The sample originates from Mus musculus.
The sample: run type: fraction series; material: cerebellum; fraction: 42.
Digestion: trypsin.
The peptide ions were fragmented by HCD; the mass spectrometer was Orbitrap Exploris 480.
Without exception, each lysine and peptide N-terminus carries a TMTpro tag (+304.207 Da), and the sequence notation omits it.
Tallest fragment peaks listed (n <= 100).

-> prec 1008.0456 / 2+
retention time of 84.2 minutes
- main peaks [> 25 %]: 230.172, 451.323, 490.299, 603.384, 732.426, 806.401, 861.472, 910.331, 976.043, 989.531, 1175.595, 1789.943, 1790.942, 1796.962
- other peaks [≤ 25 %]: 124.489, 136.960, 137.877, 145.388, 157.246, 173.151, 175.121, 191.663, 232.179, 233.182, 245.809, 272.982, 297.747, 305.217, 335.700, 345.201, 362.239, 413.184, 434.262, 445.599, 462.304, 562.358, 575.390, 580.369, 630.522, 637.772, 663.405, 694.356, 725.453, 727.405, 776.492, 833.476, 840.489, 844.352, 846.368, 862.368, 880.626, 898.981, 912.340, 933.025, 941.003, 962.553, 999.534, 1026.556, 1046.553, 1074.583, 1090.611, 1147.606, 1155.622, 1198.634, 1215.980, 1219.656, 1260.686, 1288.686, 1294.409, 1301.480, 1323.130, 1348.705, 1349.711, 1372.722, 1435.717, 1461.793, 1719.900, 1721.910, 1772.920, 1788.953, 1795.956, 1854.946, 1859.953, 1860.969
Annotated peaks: y1+ (451.323) | y2+ (580.369) | y3+ (727.405) | y4+ (840.489) | y6+ (1026.556) | b1+ (362.239) | b2+ (490.299) | b3+ (603.384) | b4+ (732.426) | b5+ (861.472) | b6+ (989.531) | b7+ (1046.553) | b8+ (1175.595) | b9+ (1288.686) | b10+ (1435.717) | y2-H2O+ (562.358) | y3-CH4SO+ (663.405) | y4-CH4SO+ (776.492) | y6-CH4SO+ (962.553) | y7-CH4SO+ (1090.611) | y8-CH4SO+ (1219.656) | y9-CH4SO+ (1348.705) | y10-CH4SO+ (1461.793) | a2+ (462.304) | a3+ (575.390) | a5+ (833.476) | a8+ (1147.606) | a9+ (1260.686) | precursor-CH4SO++ (976.043) | precursor-NH3++ (999.534) | whole tag (305.217) | y9-CH4SO+ M+1 (1349.711)
Peptide candidates:
- GQIEEQGELM[Oxidation]EK (99%)
Elemental formula: C73[13C]14H145N17[15N]4O30S
Calculated mass: 2014.0538 Da
Precursor error: +11.3 ppm
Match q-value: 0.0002
From protein: Pre-mRNA-processing factor 6 (Prpf6, Q91YR7)
Position in protein: 716-727
Taxon: Mus musculus
Measured neutral mass: 2014.077 Da
Order taken from the database: none